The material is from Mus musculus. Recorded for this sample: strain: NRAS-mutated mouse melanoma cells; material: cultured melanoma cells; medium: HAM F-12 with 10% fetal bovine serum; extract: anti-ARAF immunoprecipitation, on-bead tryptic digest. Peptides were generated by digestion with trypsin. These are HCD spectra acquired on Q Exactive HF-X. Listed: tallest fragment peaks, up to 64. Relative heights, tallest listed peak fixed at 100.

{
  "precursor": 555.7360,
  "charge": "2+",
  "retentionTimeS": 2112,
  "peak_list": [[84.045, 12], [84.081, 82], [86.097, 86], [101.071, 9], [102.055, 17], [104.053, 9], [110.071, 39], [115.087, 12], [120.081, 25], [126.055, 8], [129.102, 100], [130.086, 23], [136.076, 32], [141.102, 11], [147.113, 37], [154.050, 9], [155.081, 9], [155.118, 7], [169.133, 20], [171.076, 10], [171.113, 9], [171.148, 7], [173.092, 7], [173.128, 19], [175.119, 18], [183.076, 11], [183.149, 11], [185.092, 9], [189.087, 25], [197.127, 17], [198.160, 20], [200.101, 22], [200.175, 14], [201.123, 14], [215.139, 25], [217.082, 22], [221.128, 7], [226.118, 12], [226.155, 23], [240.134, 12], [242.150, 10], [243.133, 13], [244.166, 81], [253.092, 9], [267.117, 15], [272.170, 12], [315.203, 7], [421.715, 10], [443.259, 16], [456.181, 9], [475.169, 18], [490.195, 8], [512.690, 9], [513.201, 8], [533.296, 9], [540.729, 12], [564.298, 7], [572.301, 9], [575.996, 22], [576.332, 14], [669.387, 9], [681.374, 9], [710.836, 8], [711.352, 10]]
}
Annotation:
  84.045 Imm-E-H2O
  84.081 Imm-K-NH3
  86.097 Imm-L/I
  102.055 Imm-E
  129.102 y(1)-H2O
  130.086 y(1)-NH3
  147.113 y(1)
  173.128 a(2)
  200.101 int. AGA
  201.123 b(2)
  226.118 int. GAP
  226.155 y(2)-H2O
  240.134 b(3)-H2O
  244.166 y(2)
  315.203 y(3)
  443.259 y(5)
  572.301 y(6)
Interpretation: LSGDLEAGAPK with an iron(III) ion in place of three protons (+52.911 Da); the site is not settled
Probability correct: 90%
Alternatives: none in contention
Species: Mus musculus
Neutral mass: 1109.457 Da